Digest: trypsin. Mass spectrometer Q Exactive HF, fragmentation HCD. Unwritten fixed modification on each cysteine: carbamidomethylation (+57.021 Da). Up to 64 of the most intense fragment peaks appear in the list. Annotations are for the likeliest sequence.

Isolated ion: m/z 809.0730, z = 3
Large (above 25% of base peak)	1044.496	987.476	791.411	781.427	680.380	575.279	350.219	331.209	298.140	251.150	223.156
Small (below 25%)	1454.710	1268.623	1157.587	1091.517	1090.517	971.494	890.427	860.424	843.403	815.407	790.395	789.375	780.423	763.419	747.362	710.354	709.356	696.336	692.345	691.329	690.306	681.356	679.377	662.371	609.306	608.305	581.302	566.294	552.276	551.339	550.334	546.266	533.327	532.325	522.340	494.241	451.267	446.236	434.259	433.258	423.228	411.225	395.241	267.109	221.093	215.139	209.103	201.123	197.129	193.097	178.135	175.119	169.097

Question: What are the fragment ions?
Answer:
| m/z | ion |
|---|---|
| 175.119 | y1 |
| 331.209 | y3 |
| 446.236 | y4 |
| 575.279 | y5 |
| 690.306 | y6 |
| 789.375 | y7 |
| 890.427 | y8 |
| 987.476 | y9 |
| 494.241 | y9++ |
| 1044.496 | y10 |
| 1157.587 | y11 |
| 1454.710 | y14 |
| 215.139 | b2 |
| 552.276 | b5 |
| 843.403 | b7 |
| 971.494 | b8 |
| 1268.623 | b11 |
| 197.129 | b2-H2O |
| 815.407 | a7 |
| 298.140 | internal PAE |
| 411.225 | internal PAEI |

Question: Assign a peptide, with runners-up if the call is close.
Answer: LTAHEQYKPAEIGPTVDEN[+0.9840]GVR
Chance of being right: 0.99